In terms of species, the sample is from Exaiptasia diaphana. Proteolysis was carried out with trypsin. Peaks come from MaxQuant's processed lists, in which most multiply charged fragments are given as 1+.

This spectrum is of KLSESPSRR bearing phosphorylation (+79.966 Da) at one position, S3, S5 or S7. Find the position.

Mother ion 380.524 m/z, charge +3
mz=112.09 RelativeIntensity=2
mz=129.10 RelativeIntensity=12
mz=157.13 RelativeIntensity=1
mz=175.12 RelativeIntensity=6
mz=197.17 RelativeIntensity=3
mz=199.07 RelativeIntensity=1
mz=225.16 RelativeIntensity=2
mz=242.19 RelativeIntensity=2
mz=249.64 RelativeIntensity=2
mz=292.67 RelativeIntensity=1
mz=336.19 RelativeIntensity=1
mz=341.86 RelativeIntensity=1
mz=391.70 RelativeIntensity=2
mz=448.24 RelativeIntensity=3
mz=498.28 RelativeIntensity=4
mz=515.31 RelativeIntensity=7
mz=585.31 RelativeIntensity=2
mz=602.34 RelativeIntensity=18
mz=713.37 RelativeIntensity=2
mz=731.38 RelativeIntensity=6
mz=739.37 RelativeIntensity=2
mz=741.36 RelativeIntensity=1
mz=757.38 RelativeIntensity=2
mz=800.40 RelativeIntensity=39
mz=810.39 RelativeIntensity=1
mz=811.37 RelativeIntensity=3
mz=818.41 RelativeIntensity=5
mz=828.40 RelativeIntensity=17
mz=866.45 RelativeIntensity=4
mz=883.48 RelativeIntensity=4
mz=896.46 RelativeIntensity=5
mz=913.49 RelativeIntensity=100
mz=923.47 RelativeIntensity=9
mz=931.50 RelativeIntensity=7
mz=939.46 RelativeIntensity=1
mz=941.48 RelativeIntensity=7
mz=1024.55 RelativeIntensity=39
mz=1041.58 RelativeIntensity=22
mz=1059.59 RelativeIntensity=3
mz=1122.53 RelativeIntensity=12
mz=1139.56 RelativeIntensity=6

S3 bears the modification, and the peptide is KLS[+79.9663]ESPSRR. What is seen for y5 at 602.34 and y6 at 731.38 fits S3 and does not fit S5. Fits S3, not S7: y4 at 515.31, y5 at 602.34 and y6 at 731.38.

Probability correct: 99%
Labelled peaks: 913.49 y8-98 | 800.40 y7-98 | 602.34 y5 | 515.31 y4 | 175.12 y1 | 731.38 y6 | 1139.56 precursor | 498.28 y4-17 | 713.37 y6-18 | 249.64 y4-17(2+) | 112.09 imm R-17 | 225.16 b2-17 | 242.19 b2 | 585.31 y5-17 | 292.67 y5-18(2+)